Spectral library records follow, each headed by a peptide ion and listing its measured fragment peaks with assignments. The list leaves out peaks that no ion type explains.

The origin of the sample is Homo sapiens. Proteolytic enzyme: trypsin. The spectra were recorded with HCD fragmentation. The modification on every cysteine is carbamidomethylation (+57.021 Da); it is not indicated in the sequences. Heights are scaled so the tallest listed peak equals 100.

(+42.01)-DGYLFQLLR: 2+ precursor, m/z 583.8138
112.086   2 "Imm-R-NH3"
120.081   10 "Imm-F"
136.076   49 "Imm-Y"
175.119   11 "y1"
187.070   11 "a2"
197.055   10 "b2-H2O"
215.066   35 "b2"
276.135   3 "FQ internal"
288.203   6 "y2"
350.134   33 "a3"
360.118   4 "b3-H2O"
378.129   29 "b3"
389.216   3 "LFQ internal"
401.288   7 "y3"
491.213   6 "b4"
529.346   27 "y4"
676.413   100 "y5"
772.472   3 "y6-NH3"
789.495   79 "y6"
952.556   10 "y7"
Confidence in the match: high

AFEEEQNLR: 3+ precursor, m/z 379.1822
120.081   100 "Imm-F"
158.092   11 "y1-NH3"
175.118   71 "y1"
191.117   97 "a2"
200.139   8 "NL-CO internal"
219.112   47 "b2"
228.133   4 "NL internal"
231.097   4 "EE-CO internal"
241.081   29 "EE-H2O internal"
249.122   8 "FE-CO internal"
259.090   11 "EE internal"
271.175   10 "y2-NH3"
277.118   7 "FE internal"
288.202   65 "y2"
330.144   16 "b3-H2O"
348.154   8 "b3"
385.217   24 "y3-NH3"
402.244   77 "y3"
406.161   4 "FEE internal"
477.196   4 "b4"
513.278   28 "y4-NH3"
530.303   16 "y4"
659.347   5 "y5"
Confidence in the match: high

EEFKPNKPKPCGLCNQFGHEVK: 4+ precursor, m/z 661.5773
195.089   21 "GH internal"
212.103   27 "PN internal"
226.156   39 "KP internal"
231.098   41 "a2"
241.082   30 "b2-H2O"
246.182   27 "y2"
258.091   20 "PC internal"
259.093   74 "b2"
267.110   19 "HE internal"
276.171   79 "FK internal"
315.113   22 "PCG internal"
323.207   9 "PKP internal"
324.131   45 "GHE internal"
340.198   36 "KPN internal"
342.157   18 "FGH internal"
357.214   26 "y3-H2O"
375.226   8 "y3"
423.198   19 "GHEV internal"
428.198   18 "PCGL internal"
468.292   17 "KPNK internal"
471.200   33 "FGHE internal"
512.282   18 "y4"
565.347   22 "PNKPK internal"
569.306   100 "y5"
698.355   27 "y6-H2O"
704.014   10 "y18+++"
704.352   18 "y18+++ isotope"
716.376   81 "y6"
754.392   24 "b13-H2O++"
754.891   26 "b13-NH3++"
773.348   34 "y13++"
826.418   8 "y7-H2O"
827.416   33 "y7-NH3"
843.419   17 "b14++"
844.437   10 "y7"
855.431   17 "b7-H2O"
877.411   17 "y15-NH3++"
885.933   16 "y15++"
900.438   22 "b15++"
958.475   19 "y8"
1055.511   9 "y18++"
1118.514   17 "y9"
Confidence in the match: high